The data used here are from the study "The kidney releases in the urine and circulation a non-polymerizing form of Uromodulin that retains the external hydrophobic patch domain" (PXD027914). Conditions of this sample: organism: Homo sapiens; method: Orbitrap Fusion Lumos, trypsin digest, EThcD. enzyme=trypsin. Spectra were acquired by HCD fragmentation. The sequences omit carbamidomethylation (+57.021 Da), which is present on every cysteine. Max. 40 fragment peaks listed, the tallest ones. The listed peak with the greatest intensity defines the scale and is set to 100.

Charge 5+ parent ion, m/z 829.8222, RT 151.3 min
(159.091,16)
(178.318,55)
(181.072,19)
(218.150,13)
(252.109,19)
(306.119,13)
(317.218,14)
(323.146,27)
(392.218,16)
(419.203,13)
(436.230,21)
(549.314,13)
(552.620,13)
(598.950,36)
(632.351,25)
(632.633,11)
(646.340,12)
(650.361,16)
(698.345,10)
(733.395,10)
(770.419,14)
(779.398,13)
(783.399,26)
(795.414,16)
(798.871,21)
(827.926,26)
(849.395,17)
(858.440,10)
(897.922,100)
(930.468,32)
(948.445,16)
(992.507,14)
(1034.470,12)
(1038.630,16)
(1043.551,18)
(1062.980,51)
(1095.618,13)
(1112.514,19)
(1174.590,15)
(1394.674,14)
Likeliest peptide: (+43.01)-HAAILTYIDEWKKPVLVGGDTPTSDGYMLFHDVDVAK
Confidence in the match: low
Runners-up: (+43.01)-HAAILTYIDEWKKPVIVGGDTPTSDGYMLFHDVDVAK, low
Leucine and isoleucine cannot be told apart here.
Observed mass: 4144.075 Da
Peak identities (top candidate):
(159.091,16) imm. W
(178.318,55) n/a
(181.072,19) b1
(218.150,13) y2
(252.109,19) b2
(306.119,13) n/a
(317.218,14) y3
(323.146,27) b3
(392.218,16) n/a
(419.203,13) n/a
(436.230,21) b4
(549.314,13) b5
(552.620,13) n/a
(598.950,36) y16+++
(632.351,25) b6-H2O
(632.633,11) y17+++
(646.340,12) y6
(650.361,16) b6
(698.345,10) n/a
(733.395,10) n/a
(770.419,14) n/a
(779.398,13) n/a
(783.399,26) y7
(795.414,16) b7-H2O
(798.871,21) y14++
(827.926,26) n/a
(849.395,17) y15++
(858.440,10) n/a
(897.922,100) y16++
(930.468,32) y8
(948.445,16) y17++
(992.507,14) y27+++
(1034.470,12) y19++
(1038.630,16) n/a
(1043.551,18) y9
(1062.980,51) y20++
(1095.618,13) n/a
(1112.514,19) y21++
(1174.590,15) y10
(1394.674,14) y12